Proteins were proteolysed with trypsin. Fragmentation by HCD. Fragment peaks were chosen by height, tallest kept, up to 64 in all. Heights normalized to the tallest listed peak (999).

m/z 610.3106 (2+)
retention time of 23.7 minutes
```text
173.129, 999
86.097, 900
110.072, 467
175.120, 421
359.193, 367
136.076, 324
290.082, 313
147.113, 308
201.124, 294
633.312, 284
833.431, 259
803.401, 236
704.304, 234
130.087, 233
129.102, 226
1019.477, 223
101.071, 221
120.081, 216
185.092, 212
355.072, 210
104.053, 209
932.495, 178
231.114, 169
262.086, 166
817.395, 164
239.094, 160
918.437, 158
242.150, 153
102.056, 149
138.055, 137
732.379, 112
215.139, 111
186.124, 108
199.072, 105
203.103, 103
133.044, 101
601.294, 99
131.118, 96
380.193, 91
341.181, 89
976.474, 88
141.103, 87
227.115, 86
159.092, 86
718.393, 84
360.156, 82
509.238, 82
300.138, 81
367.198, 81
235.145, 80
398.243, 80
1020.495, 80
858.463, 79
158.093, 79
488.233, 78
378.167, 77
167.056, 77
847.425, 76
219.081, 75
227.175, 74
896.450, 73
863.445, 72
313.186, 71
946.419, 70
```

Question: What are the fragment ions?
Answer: 147.113 -> y1 +K, 359.193 -> y3 +PD, 488.233 -> y4 +E, 704.304 -> y6 +SE, 817.395 -> y7 +I, 918.437 -> y8 +T, 1019.477 -> y9 +T, 201.124 -> b2 +SL, 732.379 -> b7, 129.102 -> y1-H2O, 130.087 -> y1-NH3, 341.181 -> y3-H2O, 300.138 -> y5-H2O++, 173.129 -> a2, 601.294 -> precursor-H2O++, 86.097 -> immonium L/I, 102.056 -> immonium E

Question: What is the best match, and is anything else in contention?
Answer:
1) SLTTISEEPDK (prob. 0.99)

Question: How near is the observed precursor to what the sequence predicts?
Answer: By calculation the m/z is 610.3063, which means an error of +7.1 ppm.

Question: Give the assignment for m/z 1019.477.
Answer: m/z 1019.477 is identified as y9, representing the last 9 residues (TTISEEPDK), charge 1+.

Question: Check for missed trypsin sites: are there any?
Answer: No site was missed.

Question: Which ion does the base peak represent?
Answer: m/z 173.129 represents a2, namely the first 2 residues (SL), charge 1+, minus CO.